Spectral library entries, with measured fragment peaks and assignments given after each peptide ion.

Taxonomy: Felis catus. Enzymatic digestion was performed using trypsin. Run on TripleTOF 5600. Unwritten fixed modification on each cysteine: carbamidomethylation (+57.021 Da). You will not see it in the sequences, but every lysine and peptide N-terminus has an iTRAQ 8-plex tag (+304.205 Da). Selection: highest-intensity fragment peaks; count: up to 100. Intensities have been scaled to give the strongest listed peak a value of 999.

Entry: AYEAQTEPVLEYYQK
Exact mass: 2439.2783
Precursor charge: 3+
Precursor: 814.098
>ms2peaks
136.075  526 (Y immonium) / 139.087  123 / 141.094  124 / 143.106  193 / 145.102  234
147.109  96 / 149.116  75 / 161.111  110 / 169.130  286 / 175.119  96
197.124  139 / 197.135  131 / 200.104  75 / 201.181  304 / 203.186  89
205.189  200 / 212.101  82 / 215.139  96 / 219.193  345 / 221.192  117
223.204  141 / 243.133  117 / 243.153  75 / 265.116  96 / 293.109  75
298.158  110 / 299.136  96 / 304.159  75 / 304.229  72 / 305.210  228 (cleaved tag)
310.213  138 (internal-PVL) / 319.189  110 / 326.164  72 / 344.158  82 / 376.241  603 (b1)
376.262  270 / 406.213  81 / 419.256  86 / 433.280  89 / 439.249  153
439.267  105 / 451.312  486 (y1) / 511.298  89 / 511.325  110 (a2) / 539.313  356 (b2)
540.262  123 / 548.295  144 / 561.369  96 / 562.332  144 / 562.352  222 (y2-NH3)
579.368  304 (y2) / 619.352  103 / 640.343  98 / 668.352  999 (b3) / 668.384  138
668.410  96 / 669.330  76 / 711.407  81 / 739.383  387 (b4) / 739.404  200
742.407  110 / 742.437  339 (y3) / 775.419  96 / 839.466  131 / 866.445  88
867.425  210 / 867.451  457 (b5) / 905.485  228 (y4) / 905.523  210 / 938.475  115
940.502  82 / 950.465  158 / 950.498  220 (b6-H2O) / 950.506  151 / 968.474  145
968.532  137 / 1016.534  112 (y5-H2O) / 1034.545  228 (y5) / 1034.585  77 / 1039.522  117
1051.536  82 / 1053.513  72 / 1069.529  123 / 1079.523  185 (b7-H2O) / 1080.493  82 (b7-NH3)
1096.510  96 / 1097.474  89 / 1097.496  172 / 1097.538  740 (b7) / 1097.573  353
1147.616  151 (y6) / 1147.652  103 / 1194.579  130 (b8) / 1275.645  72 (b9-H2O) / 1293.622  117
1322.628  82 / 1322.661  75 / 1343.745  82 (y8) / 1344.719  82 / 1626.789  82
Certainty: 99%

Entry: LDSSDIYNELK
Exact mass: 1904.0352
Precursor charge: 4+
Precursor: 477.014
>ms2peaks
129.101  97 / 130.058  96 / 132.079  75 / 136.075  804 (Y immonium) / 139.085  193
141.095  120 / 143.107  293 / 145.103  192 / 145.116  84 / 147.113  84
149.118  96 / 157.104  84 / 158.076  108 / 159.090  132 / 160.088  84
163.100  120 / 169.134  120 / 175.075  84 / 175.120  181 / 185.060  96
190.152  84 / 195.113  84 / 197.126  108 / 201.124  132 / 201.183  626
203.182  399 / 205.188  266 / 214.082  84 / 215.122  88 / 219.193  303
221.196  242 / 223.201  156 / 233.130  216 / 244.090  96 / 249.150  76
268.159  88 / 274.162  75 / 278.105  96 / 294.185  133 / 298.143  97
302.156  72 / 304.225  216 / 305.199  120 / 305.206  291 / 305.211  194 (cleaved tag)
322.185  72 / 339.113  75 / 365.215  115 / 367.176  75 / 391.231  169
404.277  607 / 407.164  84 / 418.288  405 / 418.307  170 / 420.240  135
434.248  84 / 448.259  76 / 450.309  84 / 451.300  255 / 451.317  999 (y1)
453.319  65 / 457.212  118 / 462.280  108 / 475.309  112 / 491.315  108
497.282  133 / 519.329  91 / 520.303  85 / 533.295  96 / 533.313  72 (b2)
533.339  216 / 538.339  73 / 545.318  229 / 548.354  252 / 548.373  180
548.394  204 / 563.322  72 / 564.404  168 (y2) / 565.372  70 / 584.276  70
598.383  67 / 602.350  96 (b3-H2O) / 620.356  112 (b3) / 635.358  281 / 635.383  120
648.416  96 / 693.433  72 (y3) / 734.453  67 / 770.397  84 / 770.440  145
798.406  242 / 798.437  170 / 804.394  184 (b5-H2O) / 806.545  85 / 822.398  302
822.425  361 (b5) / 897.490  127 / 897.513  67 / 898.512  84 / 935.502  199 (b6)
Certainty: 98%

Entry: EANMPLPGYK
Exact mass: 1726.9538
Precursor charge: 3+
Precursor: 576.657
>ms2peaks
104.054  57 (M immonium) / 127.086  31 (internal-PG-CO) / 136.076  77 (Y immonium) / 139.084  23 / 141.092  21
143.104  43 / 145.104  43 / 147.108  27 / 149.117  27 / 153.107  12
155.081  81 (internal-PG) / 157.096  15 / 159.091  15 / 162.093  13 / 163.109  18
183.149  62 (internal-PL-CO) / 186.087  23 (internal-AN) / 188.108  10 / 201.183  114 / 203.184  59
205.190  54 / 211.145  17 (internal-PL) / 215.124  17 / 219.193  77 / 221.195  41
223.201  46 / 233.135  12 / 258.131  22 / 259.113  13 / 290.152  29
305.208  52 / 318.145  18 (internal-PGY) / 351.178  15 / 362.234  11 / 376.161  12
376.182  20 / 406.256  22 (a1) / 421.196  17 / 425.226  11 / 433.245  12
434.254  240 (b1) / 451.316  222 (y1) / 477.296  16 (a2) / 487.273  14 (b2-H2O) / 505.287  173 (b2)
522.309  14 / 548.268  10 / 550.282  13 / 574.312  28 / 591.320  31
591.343  65 (a3) / 601.322  43 (b3-H2O) / 603.349  15 / 614.356  17 / 614.381  60 (y2)
614.402  29 / 614.423  16 / 617.398  12 / 618.334  33 / 618.354  13
619.335  999 (b3) / 620.352  49 / 621.317  13 / 645.339  20 / 645.366  14
671.366  16 / 671.381  49 / 671.399  158 (y3) / 672.422  17 / 706.382  13
722.355  70 / 722.373  96 / 722.393  93 / 732.375  33 (b4-H2O) / 750.376  406 (b4)
750.462  14 / 751.369  60 / 751.392  42 / 751.409  16 / 768.451  338
768.456  58 (y4) / 768.506  13 / 847.419  29 (b5) / 847.449  25 / 881.542  13 (y5)
932.497  13 / 932.525  29 / 943.494  10 (b6-NH3) / 960.507  23 (b6) / 960.533  22
978.591  11 (y6)
Certainty: 99%